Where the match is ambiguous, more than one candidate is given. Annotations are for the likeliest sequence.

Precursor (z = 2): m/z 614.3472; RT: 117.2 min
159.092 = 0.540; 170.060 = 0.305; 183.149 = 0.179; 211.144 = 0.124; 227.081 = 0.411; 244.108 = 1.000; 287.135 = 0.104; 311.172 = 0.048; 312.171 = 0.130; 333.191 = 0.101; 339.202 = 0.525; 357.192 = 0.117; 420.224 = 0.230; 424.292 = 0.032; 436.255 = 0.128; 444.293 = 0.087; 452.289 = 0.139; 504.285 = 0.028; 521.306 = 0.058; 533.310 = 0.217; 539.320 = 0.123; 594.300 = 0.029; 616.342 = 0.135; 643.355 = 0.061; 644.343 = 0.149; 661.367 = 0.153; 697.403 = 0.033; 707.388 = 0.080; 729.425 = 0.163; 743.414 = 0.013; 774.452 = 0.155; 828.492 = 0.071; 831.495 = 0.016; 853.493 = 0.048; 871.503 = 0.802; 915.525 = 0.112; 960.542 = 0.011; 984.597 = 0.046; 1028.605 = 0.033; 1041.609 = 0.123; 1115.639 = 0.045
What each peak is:
m/z 333.191: y2
m/z 420.224: y3
m/z 533.310: y4
m/z 661.367: y5
m/z 774.452: y6
m/z 871.503: y7
m/z 436.255: y7 2+
m/z 1041.609: y9
m/z 521.306: y9 2+
m/z 244.108: b2
m/z 357.192: b3
m/z 643.355: y5-H2O
m/z 644.343: y5-NH3
m/z 853.493: y7-H2O
m/z 183.149: internal LP-CO
m/z 211.144: internal LP
m/z 339.202: internal PLQ
m/z 452.289: internal LPLQ
m/z 539.320: internal PLQLS
m/z 159.092: imm(W)
Rank 1: WGLPLQLSWK
Chance of being right: 0.99
Formula: C61H90N14O13; Calculated mass: 1226.6812 Da; Mass error: -1.1 ppm; Intensity explained: 72%; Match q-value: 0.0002; Protein match: Protein LEG1 homolog (LOC106607754, A0A1S3S853); Protein's organism: Salmo salar; Measured neutral mass: 1226.680 Da; Residues the ladder does not order: W9-K10

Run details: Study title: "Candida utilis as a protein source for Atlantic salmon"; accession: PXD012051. Sample: Salmo salar. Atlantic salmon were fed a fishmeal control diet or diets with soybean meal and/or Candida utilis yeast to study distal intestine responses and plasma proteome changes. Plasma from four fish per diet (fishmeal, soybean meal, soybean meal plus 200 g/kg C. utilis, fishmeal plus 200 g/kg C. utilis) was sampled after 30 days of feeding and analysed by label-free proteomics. Plasma diluted to 40 µg protein, in-solution trypsin digestion, ZipTip C18 cleanup; nanoLC on 50 cm Acclaim PepMap C18 coupled to Q Exactive, DDA top-10 HCD, label-free MS1 quantification with MaxQuant. Sample details: material: blood plasma. Digested with trypsin. MS used: Q Exactive.